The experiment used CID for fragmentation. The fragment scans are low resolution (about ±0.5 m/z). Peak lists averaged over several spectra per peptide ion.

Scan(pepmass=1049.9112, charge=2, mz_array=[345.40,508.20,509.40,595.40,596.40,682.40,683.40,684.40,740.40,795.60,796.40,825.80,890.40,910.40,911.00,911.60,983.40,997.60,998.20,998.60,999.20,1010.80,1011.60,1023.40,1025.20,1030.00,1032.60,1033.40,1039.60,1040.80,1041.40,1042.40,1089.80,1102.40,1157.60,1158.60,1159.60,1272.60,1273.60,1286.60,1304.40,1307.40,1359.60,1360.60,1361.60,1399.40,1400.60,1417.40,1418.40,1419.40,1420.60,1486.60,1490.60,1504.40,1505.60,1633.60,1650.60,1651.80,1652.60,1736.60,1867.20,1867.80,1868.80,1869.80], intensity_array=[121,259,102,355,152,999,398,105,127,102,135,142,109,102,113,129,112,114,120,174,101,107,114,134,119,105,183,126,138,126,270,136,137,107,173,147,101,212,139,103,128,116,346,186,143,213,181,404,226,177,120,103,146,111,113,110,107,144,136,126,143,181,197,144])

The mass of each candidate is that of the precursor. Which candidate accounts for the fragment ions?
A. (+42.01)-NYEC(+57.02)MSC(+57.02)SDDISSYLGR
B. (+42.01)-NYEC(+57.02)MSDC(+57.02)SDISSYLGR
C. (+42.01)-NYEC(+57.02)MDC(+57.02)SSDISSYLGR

The answer is B, (+42.01)-NYEC(+57.02)MSDC(+57.02)SDISSYLGR. The counts of b and y ions that match are 18 for A, 20 for B and 18 for C.

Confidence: 99%
Interpreted peaks: y3 (345.40), y4 (508.20), y4+i (509.40), y5 (595.40), y5+i (596.40), y6 (682.40), y6+i (683.40), b5 (740.40), y7 (795.60), y14^2 (825.80), y15^2 (890.40), y8 (910.40), y9 (997.60), b8 (1102.40), y10 (1157.60), y10+i (1158.60), y11 (1272.60), y11+i (1273.60), b10 (1304.40), y12 (1359.60), y12+i (1360.60), b11-18 (1399.40), b11-18+i (1400.60), b11 (1417.40), b11+i (1418.40), b12-18 (1486.60), y13 (1490.60), b12 (1504.40), b12+i (1505.60), y14-17 (1633.60), y14 (1650.60), b14-18 (1736.60), b15 (1867.80), b15+i (1868.80)